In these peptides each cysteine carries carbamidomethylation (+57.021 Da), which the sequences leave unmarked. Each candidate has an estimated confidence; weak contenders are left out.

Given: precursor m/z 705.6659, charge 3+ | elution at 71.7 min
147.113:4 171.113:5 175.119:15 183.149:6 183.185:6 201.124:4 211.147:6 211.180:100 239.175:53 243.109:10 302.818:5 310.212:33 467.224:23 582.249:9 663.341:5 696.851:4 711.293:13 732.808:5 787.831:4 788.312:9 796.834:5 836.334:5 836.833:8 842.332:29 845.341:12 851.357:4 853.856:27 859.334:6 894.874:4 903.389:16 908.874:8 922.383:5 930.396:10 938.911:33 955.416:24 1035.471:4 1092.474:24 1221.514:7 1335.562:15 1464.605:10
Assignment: [+26.0157]-VLAVNQENEHLMEDYER
Probability: 80%
Annotated peaks:
171.113 → int. AV
175.119 → y1
211.180 → a2
239.175 → b2
243.109 → int. NQ
310.212 → b3
467.224 → y3
582.249 → y4
711.293 → y5
732.808 → y11++
787.831 → y12-H2O++
796.834 → y12++
842.332 → y6
845.341 → y13-NH3++
853.856 → y13++
894.874 → y14-NH3++
903.389 → y14++
930.396 → y15-NH3++
938.911 → y15++
955.416 → y7
1092.474 → y8
1221.514 → y9
1335.562 → y10
1464.605 → y11

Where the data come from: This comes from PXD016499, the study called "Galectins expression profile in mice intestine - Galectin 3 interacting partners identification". Species sampled: Mus musculus. Proteins were digested with trypsin. Fragmentation mode: HCD.